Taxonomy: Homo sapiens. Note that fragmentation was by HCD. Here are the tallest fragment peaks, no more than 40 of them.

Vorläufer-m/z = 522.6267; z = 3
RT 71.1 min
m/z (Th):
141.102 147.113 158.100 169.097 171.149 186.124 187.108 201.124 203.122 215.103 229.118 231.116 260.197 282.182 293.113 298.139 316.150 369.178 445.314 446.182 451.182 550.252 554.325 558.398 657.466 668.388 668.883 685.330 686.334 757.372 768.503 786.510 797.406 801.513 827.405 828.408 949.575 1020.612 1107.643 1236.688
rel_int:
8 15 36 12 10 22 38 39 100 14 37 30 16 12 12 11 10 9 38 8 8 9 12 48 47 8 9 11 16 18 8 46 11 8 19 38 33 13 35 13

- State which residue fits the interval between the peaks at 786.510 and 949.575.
  The interval measures 163.065 and matches tyrosine (Y), residue mass 163.063.

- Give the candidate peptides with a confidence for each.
  1. MVVESAYEVIKLKG, 99%

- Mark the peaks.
  186.124 y2-H2O, 187.108 y2-NH3, 201.124 internal VE-CO, 203.122 a2, 229.118 internal VE, 231.116 b2, 293.113 internal YE, 298.139 internal VES-H2O, 316.150 internal VES, 445.314 y4, 451.182 internal ESAY, 554.325 y10++, 558.398 y5, 657.466 y6, 668.388 y12++, 768.503 y7-H2O, 786.510 y7, 949.575 y8, 1020.612 y9, 1107.643 y10, 1236.688 y11

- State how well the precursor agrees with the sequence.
  Since the calculated m/z is 522.6251, the error works out to +3.1 ppm.

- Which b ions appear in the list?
  b2.

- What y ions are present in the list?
  y4, y5, y6, y7, y8, y9, y10, y11 and y12.

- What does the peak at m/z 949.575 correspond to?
  The peak at m/z 949.575 is the ion y8, which here means the last 8 residues (YEVIKLKG), charge 1+.